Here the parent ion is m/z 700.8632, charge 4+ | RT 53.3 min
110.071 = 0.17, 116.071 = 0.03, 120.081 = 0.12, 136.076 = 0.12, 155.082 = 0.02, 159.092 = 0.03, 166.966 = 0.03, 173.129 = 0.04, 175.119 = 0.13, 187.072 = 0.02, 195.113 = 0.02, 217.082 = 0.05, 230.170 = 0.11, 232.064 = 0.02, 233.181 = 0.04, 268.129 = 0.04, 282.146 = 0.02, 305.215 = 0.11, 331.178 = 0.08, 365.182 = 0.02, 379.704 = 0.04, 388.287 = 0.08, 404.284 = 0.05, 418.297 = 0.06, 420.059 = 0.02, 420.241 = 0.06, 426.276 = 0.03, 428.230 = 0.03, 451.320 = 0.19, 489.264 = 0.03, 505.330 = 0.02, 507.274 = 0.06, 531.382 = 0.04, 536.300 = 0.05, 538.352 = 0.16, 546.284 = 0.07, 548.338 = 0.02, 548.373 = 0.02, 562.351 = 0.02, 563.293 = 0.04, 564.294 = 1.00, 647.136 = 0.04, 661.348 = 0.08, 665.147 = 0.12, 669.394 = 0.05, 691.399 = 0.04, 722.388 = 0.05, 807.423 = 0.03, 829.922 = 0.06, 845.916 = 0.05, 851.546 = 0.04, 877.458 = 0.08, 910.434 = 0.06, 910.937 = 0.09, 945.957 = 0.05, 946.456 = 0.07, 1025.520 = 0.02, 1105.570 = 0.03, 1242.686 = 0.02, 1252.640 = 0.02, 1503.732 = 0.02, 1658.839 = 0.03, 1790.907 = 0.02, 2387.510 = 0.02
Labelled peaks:
175.119 → y1
851.546 → y4
426.276 → y4++
1242.686 → y7
1658.839 → y11
829.922 → y11++
420.241 → b1
507.274 → b2
564.294 → b3
661.348 → b4
489.264 → b2-H2O
546.284 → b3-H2O
1025.520 → b8-H2O
536.300 → a3
155.082 → int(GP)
195.113 → int(PP)
217.082 → int(SE)
282.146 → int(PPS)
120.081 → imm. F
305.215 → tag ion
First choice: (+304.21)-DSGPPPSTVSEAEFEDIMK(+304.21)R (probable, 90%)
Mods: a TMTpro tag on the N-terminus and a TMTpro tag on K19 | Formula: C109[13C]14H196N26[15N]4O41S | Calculated monoisotopic mass: 2799.4246 Da | Bonds covered: 8 of 19 | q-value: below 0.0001 | Protein: Cleavage and polyadenylation specificity factor subunit 7 (CPSF7, Q8N684) | Position in protein: 324-343 | Protein's organism: Homo sapiens | Precursor neutral mass: 2799.424 Da

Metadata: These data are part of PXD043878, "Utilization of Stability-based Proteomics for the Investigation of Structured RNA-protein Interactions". Sample organism: Homo sapiens. The protease used was trypsin. Recorded with HCD fragmentation (instrument: Orbitrap Exploris 480).